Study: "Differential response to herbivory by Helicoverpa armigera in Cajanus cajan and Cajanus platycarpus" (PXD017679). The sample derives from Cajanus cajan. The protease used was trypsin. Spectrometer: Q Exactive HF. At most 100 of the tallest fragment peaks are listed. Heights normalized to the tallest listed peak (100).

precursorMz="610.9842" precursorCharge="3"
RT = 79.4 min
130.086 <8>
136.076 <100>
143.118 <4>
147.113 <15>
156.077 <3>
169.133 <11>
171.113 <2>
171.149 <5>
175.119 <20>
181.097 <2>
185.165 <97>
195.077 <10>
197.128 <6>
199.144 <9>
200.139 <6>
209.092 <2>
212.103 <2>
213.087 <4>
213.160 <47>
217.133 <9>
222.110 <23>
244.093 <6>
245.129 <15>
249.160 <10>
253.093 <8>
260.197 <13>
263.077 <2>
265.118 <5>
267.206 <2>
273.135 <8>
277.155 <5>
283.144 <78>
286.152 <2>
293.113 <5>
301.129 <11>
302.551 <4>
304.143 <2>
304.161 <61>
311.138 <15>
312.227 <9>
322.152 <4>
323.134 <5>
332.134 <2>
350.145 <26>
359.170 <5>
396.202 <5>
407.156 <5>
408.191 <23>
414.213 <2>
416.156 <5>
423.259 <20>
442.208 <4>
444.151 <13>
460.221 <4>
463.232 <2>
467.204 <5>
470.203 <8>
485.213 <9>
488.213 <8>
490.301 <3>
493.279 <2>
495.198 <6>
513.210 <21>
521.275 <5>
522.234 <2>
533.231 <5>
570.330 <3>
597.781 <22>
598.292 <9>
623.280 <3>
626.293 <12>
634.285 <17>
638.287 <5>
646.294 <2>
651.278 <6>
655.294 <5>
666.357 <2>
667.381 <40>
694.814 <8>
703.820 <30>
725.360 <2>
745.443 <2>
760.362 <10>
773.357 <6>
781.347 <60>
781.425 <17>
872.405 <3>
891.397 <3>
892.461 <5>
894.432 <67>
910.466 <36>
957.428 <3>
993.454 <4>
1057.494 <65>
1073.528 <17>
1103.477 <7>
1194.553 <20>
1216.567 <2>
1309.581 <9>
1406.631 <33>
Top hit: IVVIPDHYIFTNDER, 0.99
Elemental formula: C84H127N21O25; Calculated mass: 1829.9312 Da; Precursor error: -0.2 ppm; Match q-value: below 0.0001; Protein match: 3-isopropylmalate dehydratase (KK1_023173, A0A151T120); Order not shown by the fragments: I1-V2, N12-D13
Peak identities: 175.12 y1, 304.16 y2, 533.23 y4, 634.29 y5, 781.35 y6, 894.43 y7, 1057.49 y8, 1194.55 y9, 597.78 y9^2+, 1309.58 y10, 655.29 y10^2+, 1406.63 y11, 703.82 y11^2+, 760.36 y12^2+, 213.16 b2, 312.23 b3, 286.15 y2-H2O, 646.29 y10-H2O^2+, 694.81 y11-H2O^2+, 185.17 a2, 171.15 VV-CO internal, 199.14 VV internal, 213.09 PD internal, 249.16 YI-CO internal, 253.09 DH internal, 273.14 HY-CO internal, 277.16 YI internal, 301.13 HY internal, 350.15 PDH internal, 414.21 HYI internal, 416.16 DHY internal, 463.23 IPDH internal, 513.21 PDHY internal, 626.29 PDHYI internal, 773.36 PDHYIF internal, 136.08 immonium Y